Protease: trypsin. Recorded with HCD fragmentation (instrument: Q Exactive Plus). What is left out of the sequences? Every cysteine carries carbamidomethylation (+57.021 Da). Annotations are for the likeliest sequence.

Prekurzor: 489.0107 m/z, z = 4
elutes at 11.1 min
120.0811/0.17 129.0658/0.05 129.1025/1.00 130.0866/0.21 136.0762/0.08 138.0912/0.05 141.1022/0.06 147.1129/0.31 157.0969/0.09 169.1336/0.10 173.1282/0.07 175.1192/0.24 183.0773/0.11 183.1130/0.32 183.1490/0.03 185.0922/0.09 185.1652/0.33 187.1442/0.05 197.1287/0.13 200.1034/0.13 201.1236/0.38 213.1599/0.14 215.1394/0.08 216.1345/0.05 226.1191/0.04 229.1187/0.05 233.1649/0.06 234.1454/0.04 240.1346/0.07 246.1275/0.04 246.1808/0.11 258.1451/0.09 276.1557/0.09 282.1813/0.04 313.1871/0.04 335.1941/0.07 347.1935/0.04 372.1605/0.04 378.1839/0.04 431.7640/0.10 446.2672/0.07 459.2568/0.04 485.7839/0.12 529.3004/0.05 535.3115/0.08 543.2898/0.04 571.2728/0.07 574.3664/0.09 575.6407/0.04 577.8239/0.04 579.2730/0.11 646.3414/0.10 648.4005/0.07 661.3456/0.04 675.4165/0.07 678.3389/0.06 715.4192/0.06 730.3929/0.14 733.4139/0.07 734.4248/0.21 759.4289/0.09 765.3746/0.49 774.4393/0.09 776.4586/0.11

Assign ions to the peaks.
{"y1+": 147.1129, "y2+": 276.1557, "y3+": 347.1935, "y6+": 646.3414, "y7+": 774.4393, "y9++": 485.7839, "y10++": 529.3004, "y11++": 577.8239, "y15+++": 543.2898, "y16+++": 575.6407, "b2+": 229.1187, "y1-H2O+": 129.1025, "y1-NH3+": 130.0866, "y2-H2O+": 258.1451, "a2+": 201.1236, "int PSK": 313.1871, "int PSKEE": 571.2728}

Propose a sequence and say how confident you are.
EVPSKEEPSPVKAEVAEK
P(correct): 0.99

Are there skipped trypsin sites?
Uncut after K5 and K12; total 2.

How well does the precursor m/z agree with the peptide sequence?
The expected m/z is 489.0098, making the error +1.8 ppm.